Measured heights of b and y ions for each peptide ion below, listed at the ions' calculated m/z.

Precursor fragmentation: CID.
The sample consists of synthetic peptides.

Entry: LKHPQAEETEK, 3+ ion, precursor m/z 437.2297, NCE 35
(147.113,3) (y(1))
(238.653,1) (b(4)²⁺)
(242.186,11) (b(2))
(276.155,2) (y(2))
(302.682,3) (b(5)²⁺)
(318.148,2) (y(5)²⁺)
(338.200,3) (b(6)²⁺)
(353.666,1) (y(6)²⁺)
(377.203,4) (y(3))
(379.245,24) (b(3))
(402.722,5) (b(7)²⁺)
(466.222,100) (y(8)²⁺)
(467.243,42) (b(8)²⁺)
(476.298,4) (b(4))
(506.246,2) (y(4))
(517.767,7) (b(9)²⁺)
(534.751,36) (y(9)²⁺)
(582.288,6) (b(10)²⁺)
(598.799,27) (y(10)²⁺)
(604.357,2) (b(5))
(635.288,6) (y(5))
(675.394,1) (b(6))
(706.325,15) (y(6))
(804.436,1) (b(7))
(834.384,2) (y(7))
(931.437,2) (y(8))
(1034.526,1) (b(9))

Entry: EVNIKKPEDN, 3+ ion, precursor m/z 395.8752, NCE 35
(133.061,34) (y(1))
(229.118,2) (b(2))
(248.088,12) (y(2))
(301.643,2) (y(5)²⁺)
(343.161,3) (b(3))
(356.721,25) (b(6)²⁺)
(365.690,100) (y(6)²⁺)
(377.130,2) (y(3))
(405.248,1) (b(7)²⁺)
(422.232,24) (y(7)²⁺)
(456.245,10) (b(4))
(469.769,1) (b(8)²⁺)
(474.183,37) (y(4))
(479.254,73) (y(8)²⁺)
(527.282,13) (b(9)²⁺)
(584.340,7) (b(5))
(602.278,15) (y(5))
(712.435,1) (b(6))
(730.373,1) (y(6))
(809.488,1) (b(7))

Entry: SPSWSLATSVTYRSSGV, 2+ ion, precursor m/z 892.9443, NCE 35
(262.140,1) (y(3))
(272.124,2) (b(3))
(349.172,7) (y(4))
(458.203,11) (b(4))
(478.246,2) (y(9)²⁺)
(505.273,36) (y(5))
(545.235,13) (b(5))
(564.288,6) (y(11)²⁺)
(658.320,21) (b(6))
(664.346,67) (y(13)²⁺)
(668.336,36) (y(6))
(718.862,23) (b(13)²⁺)
(729.357,22) (b(7))
(757.386,18) (y(14)²⁺)
(762.378,28) (b(14)²⁺)
(769.384,100) (y(7))
(800.902,20) (y(15)²⁺)
(805.894,27) (b(15)²⁺)
(830.404,30) (b(8))
(849.428,30) (y(16)²⁺)
(868.452,58) (y(8))
(917.436,6) (b(9))
(955.484,85) (y(9))
(1016.505,11) (b(10))
(1056.532,99) (y(10))
(1117.552,12) (b(11))
(1127.569,94) (y(11))
(1240.653,37) (y(12))
(1280.616,6) (b(12))
(1327.685,41) (y(13))
(1436.717,17) (b(13))
(1513.765,5) (y(14))
(1523.749,7) (b(14))
(1600.797,4) (y(15))
(1610.781,1) (b(15))

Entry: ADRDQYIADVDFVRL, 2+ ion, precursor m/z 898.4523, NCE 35
(288.203,1) (y(2))
(343.172,2) (b(3))
(387.271,1) (y(3))
(432.235,1) (y(7)²⁺)
(458.199,13) (b(4))
(467.225,1) (b(8)²⁺)
(524.738,1) (b(9)²⁺)
(534.340,62) (y(4))
(574.273,1) (b(10)²⁺)
(586.258,2) (b(5))
(605.827,1) (y(10)²⁺)
(631.786,1) (b(11)²⁺)
(649.367,4) (y(5))
(705.320,1) (b(12)²⁺)
(727.370,1) (y(12)²⁺)
(748.435,89) (y(6))
(749.321,27) (b(6))
(805.420,86) (y(13)²⁺)
(832.905,21) (b(14)²⁺)
(862.405,15) (b(7))
(863.462,11) (y(7))
(933.442,6) (b(8))
(934.499,15) (y(8))
(1047.583,8) (y(9))
(1048.469,100) (b(9))
(1147.538,4) (b(10))
(1210.647,7) (y(10))
(1262.565,73) (b(11))
(1338.705,12) (y(11))
(1409.633,3) (b(12))
(1453.732,5) (y(12))
(1508.702,3) (b(13))

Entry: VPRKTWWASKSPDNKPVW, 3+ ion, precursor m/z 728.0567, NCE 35
(205.097,1) (y(1))
(241.166,1) (b(4)²⁺)
(265.160,1) (y(4)²⁺)
(304.166,1) (y(2))
(322.182,2) (y(5)²⁺)
(353.230,2) (b(3))
(384.729,2) (b(6)²⁺)
(401.218,14) (y(3))
(428.222,5) (y(7)²⁺)
(471.738,1) (y(8)²⁺)
(477.769,9) (b(7)²⁺)
(481.325,3) (b(4))
(513.288,16) (b(8)²⁺)
(529.313,3) (y(4))
(535.785,6) (y(9)²⁺)
(556.804,9) (b(9)²⁺)
(579.301,3) (y(10)²⁺)
(582.372,7) (b(5))
(614.820,8) (y(11)²⁺)
(620.851,90) (b(10)²⁺)
(643.356,30) (y(5))
(664.367,47) (b(11)²⁺)
(707.859,5) (y(12)²⁺)
(712.893,7) (b(12)²⁺)
(758.383,5) (y(6))
(768.452,6) (b(6))
(770.407,65) (b(13)²⁺)
(827.428,15) (b(14)²⁺)
(851.423,2) (y(14)²⁺)
(855.436,42) (y(7))
(891.476,100) (b(15)²⁺)
(915.470,2) (y(15)²⁺)
(940.002,5) (b(16)²⁺)
(942.468,34) (y(8))
(954.531,12) (b(7))
(989.536,25) (b(17)²⁺)
(993.521,1) (y(16)²⁺)
(1025.568,20) (b(8))
(1070.563,4) (y(9))
(1112.600,6) (b(9))
(1157.595,7) (y(10))
(1228.632,3) (y(11))
(1240.695,5) (b(10))
(1327.727,3) (b(11))
(1539.807,1) (b(13))

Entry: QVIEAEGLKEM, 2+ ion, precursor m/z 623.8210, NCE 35
(228.134,12) (b(2))
(279.101,20) (y(2))
(289.154,1) (y(5)²⁺)
(341.218,12) (b(3))
(353.676,2) (y(6)²⁺)
(389.194,6) (y(7)²⁺)
(407.196,100) (y(3))
(453.715,31) (y(8)²⁺)
(470.261,12) (b(4))
(484.774,10) (b(9)²⁺)
(510.258,33) (y(9)²⁺)
(520.280,13) (y(4))
(541.298,33) (b(5))
(549.295,96) (b(10)²⁺)
(577.301,82) (y(5))
(670.341,13) (b(6))
(706.344,45) (y(6))
(727.362,10) (b(7))
(777.381,48) (y(7))
(840.446,52) (b(8))
(906.424,42) (y(8))
(968.541,36) (b(9))
(1019.508,59) (y(9))
(1097.584,13) (b(10))
(1118.576,2) (y(10))

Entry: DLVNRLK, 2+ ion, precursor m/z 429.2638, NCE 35
(147.113,6) (y(1))
(229.118,45) (b(2))
(260.197,4) (y(2))
(265.674,1) (y(4)²⁺)
(299.669,2) (b(5)²⁺)
(315.208,55) (y(5)²⁺)
(328.187,6) (b(3))
(356.211,1) (b(6)²⁺)
(371.750,100) (y(6)²⁺)
(416.298,7) (y(3))
(442.230,1) (b(4))
(530.341,80) (y(4))
(598.331,11) (b(5))
(629.409,84) (y(5))
(711.415,29) (b(6))
(742.493,1) (y(6))

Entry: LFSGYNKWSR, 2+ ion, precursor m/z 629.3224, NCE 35
(261.160,10) (b(2))
(262.151,10) (y(2))
(348.192,4) (b(3))
(405.213,2) (b(4))
(427.219,4) (y(6)²⁺)
(448.230,25) (y(3))
(455.730,17) (y(7)²⁺)
(498.751,5) (b(8)²⁺)
(499.246,100) (y(8)²⁺)
(542.267,3) (b(9)²⁺)
(568.277,7) (b(5))
(572.780,62) (y(9)²⁺)
(576.325,17) (y(4))
(682.320,2) (b(6))
(690.368,19) (y(5))
(810.414,6) (b(7))
(853.432,13) (y(6))
(910.453,21) (y(7))
(996.494,7) (b(8))
(997.485,75) (y(8))
(1083.526,7) (b(9))
(1144.553,2) (y(9))

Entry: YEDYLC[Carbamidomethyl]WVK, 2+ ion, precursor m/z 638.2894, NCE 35
(246.181,2) (y(2))
(293.113,22) (b(2))
(353.191,1) (y(5)²⁺)
(408.140,15) (b(3))
(432.261,8) (y(3))
(434.723,1) (y(6)²⁺)
(492.236,1) (y(7)²⁺)
(556.758,1) (y(8)²⁺)
(571.203,6) (b(4))
(592.291,31) (y(4))
(684.288,10) (b(5))
(705.375,26) (y(5))
(844.318,4) (b(6))
(868.439,20) (y(6))
(983.466,100) (y(7))
(1030.397,3) (b(7))
(1112.508,7) (y(8))
(1129.466,11) (b(8))

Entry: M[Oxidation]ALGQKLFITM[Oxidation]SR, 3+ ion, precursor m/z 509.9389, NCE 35
(175.119,3) (y(1))
(205.097,1) (y(3)²⁺)
(219.080,48) (b(2))
(255.621,4) (y(4)²⁺)
(262.151,8) (y(2))
(312.163,5) (y(5)²⁺)
(323.173,1) (b(6)²⁺)
(332.164,19) (b(3))
(379.715,6) (b(7)²⁺)
(385.697,4) (y(6)²⁺)
(389.185,3) (b(4))
(409.186,9) (y(3))
(442.239,4) (y(7)²⁺)
(453.249,17) (b(8)²⁺)
(510.234,1) (y(4))
(517.244,3) (b(5))
(560.315,4) (b(10)²⁺)
(570.316,5) (y(9)²⁺)
(598.826,100) (y(10)²⁺)
(623.318,31) (y(5))
(633.833,6) (b(11)²⁺)
(645.339,10) (b(6))
(655.368,51) (y(11)²⁺)
(677.349,1) (b(12)²⁺)
(690.887,9) (y(12)²⁺)
(758.423,10) (b(7))
(770.387,13) (y(6))
(883.471,3) (y(7))
(905.491,7) (b(8))
(1011.566,1) (y(8))
(1018.575,2) (b(9))
(1139.624,1) (y(9))
(1196.646,1) (y(10))

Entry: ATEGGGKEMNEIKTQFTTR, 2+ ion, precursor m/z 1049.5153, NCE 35
(359.156,2) (b(4))
(377.214,9) (y(3))
(416.178,2) (b(5))
(473.199,1) (b(6))
(524.283,23) (y(4))
(601.294,9) (b(7))
(609.277,1) (b(12)²⁺)
(619.330,1) (y(10)²⁺)
(652.341,31) (y(5))
(673.324,4) (b(13)²⁺)
(684.851,4) (y(11)²⁺)
(730.337,18) (b(8))
(749.372,2) (y(12)²⁺)
(753.389,79) (y(6))
(813.419,16) (y(13)²⁺)
(841.930,24) (y(14)²⁺)
(861.377,15) (b(9))
(861.412,15) (b(16)²⁺)
(870.441,11) (y(15)²⁺)
(881.484,87) (y(7))
(898.952,100) (y(16)²⁺)
(962.459,2) (b(18)²⁺)
(963.473,32) (y(17)²⁺)
(975.420,15) (b(10))
(994.568,57) (y(8))
(1013.997,14) (y(18)²⁺)
(1104.463,15) (b(11))
(1123.611,30) (y(9))
(1217.547,25) (b(12))
(1237.654,40) (y(10))
(1345.642,22) (b(13))
(1368.694,72) (y(11))
(1446.689,3) (b(14))
(1497.737,47) (y(12))
(1574.748,12) (b(15))
(1625.832,4) (y(13))
(1682.853,3) (y(14))
(1721.816,3) (b(16))
(1739.875,3) (y(15))
(1796.896,2) (y(16))
(1822.864,4) (b(17))
(1923.912,2) (b(18))
(1925.939,3) (y(17))

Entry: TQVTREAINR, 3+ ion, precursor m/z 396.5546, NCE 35
(145.085,1) (y(2)²⁺)
(175.119,2) (y(1))
(201.627,1) (y(3)²⁺)
(230.114,100) (b(2))
(237.145,1) (y(4)²⁺)
(289.162,8) (y(2))
(301.666,1) (y(5)²⁺)
(329.182,14) (b(3))
(379.717,18) (y(6)²⁺)
(402.246,17) (y(3))
(450.251,1) (b(8)²⁺)
(473.283,7) (y(4))
(543.804,28) (y(9)²⁺)
(586.331,1) (b(5))
(602.326,4) (y(5))
(715.373,1) (b(6))
(786.410,1) (b(7))
(859.474,1) (y(7))
(899.495,1) (b(8))

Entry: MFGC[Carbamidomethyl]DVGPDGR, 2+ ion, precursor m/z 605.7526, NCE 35
(175.119,1) (y(1))
(232.140,14) (y(2))
(251.124,23) (y(5)²⁺)
(279.116,15) (b(2))
(336.138,8) (b(3))
(347.167,1) (y(3))
(358.172,1) (y(7)²⁺)
(438.187,6) (y(8)²⁺)
(444.220,21) (y(4))
(466.698,6) (y(9)²⁺)
(496.168,6) (b(4))
(501.242,100) (y(5))
(540.232,21) (y(10)²⁺)
(600.310,20) (y(6))
(611.195,2) (b(5))
(710.264,40) (b(6))
(715.337,25) (y(7))
(767.285,12) (b(7))
(864.338,1) (b(8))
(875.368,11) (y(8))
(932.389,82) (y(9))
(979.365,12) (b(9))
(1036.386,1) (b(10))
(1079.458,8) (y(10))